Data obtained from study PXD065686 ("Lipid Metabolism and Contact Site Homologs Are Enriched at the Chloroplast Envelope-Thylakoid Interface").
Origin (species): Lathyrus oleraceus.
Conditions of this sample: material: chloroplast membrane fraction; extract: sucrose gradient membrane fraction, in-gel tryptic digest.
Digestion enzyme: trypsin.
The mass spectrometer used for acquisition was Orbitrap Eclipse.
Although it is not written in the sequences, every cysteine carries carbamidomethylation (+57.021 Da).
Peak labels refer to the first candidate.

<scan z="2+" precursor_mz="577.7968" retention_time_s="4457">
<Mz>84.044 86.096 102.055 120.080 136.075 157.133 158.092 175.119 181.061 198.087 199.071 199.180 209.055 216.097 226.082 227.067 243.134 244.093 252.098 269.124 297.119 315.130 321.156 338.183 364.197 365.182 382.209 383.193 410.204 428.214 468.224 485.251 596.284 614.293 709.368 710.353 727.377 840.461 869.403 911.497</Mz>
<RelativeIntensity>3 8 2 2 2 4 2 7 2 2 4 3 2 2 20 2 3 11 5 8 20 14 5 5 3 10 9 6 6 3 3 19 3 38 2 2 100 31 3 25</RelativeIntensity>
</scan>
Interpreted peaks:
  175.119 y1 +R
  338.183 y2 +Y
  485.251 y3 +F
  614.293 y4 +E
  727.377 y5 +L
  840.461 y6 +I
  911.497 y7 +A
  244.093 b2 +EN
  315.130 b3 +A
  428.214 b4 +I
  158.092 y1-NH3
  321.156 y2-NH3
  468.224 y3-NH3
  596.284 y4-H2O
  709.368 y5-H2O
  710.353 y5-NH3
  226.082 b2-H2O
  227.067 b2-NH3
  297.119 b3-H2O
  410.204 b4-H2O
  102.055 a1
  216.097 a2
  243.134 int. LE
  84.044 Imm-E-H2O
  86.096 Imm-L/I
  120.080 Imm-F
  136.075 Imm-Y
Putative peptide: ENAILEFYR, 0.99
PTMs: none; Molecular formula: C53H79N13O16; Precursor mass error: +2.0 ppm; Bonds covered: 7 of 8; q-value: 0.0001; Source protein: DNA-directed RNA polymerase subunit beta (rpoB, D5MAK7); Residues: 220-228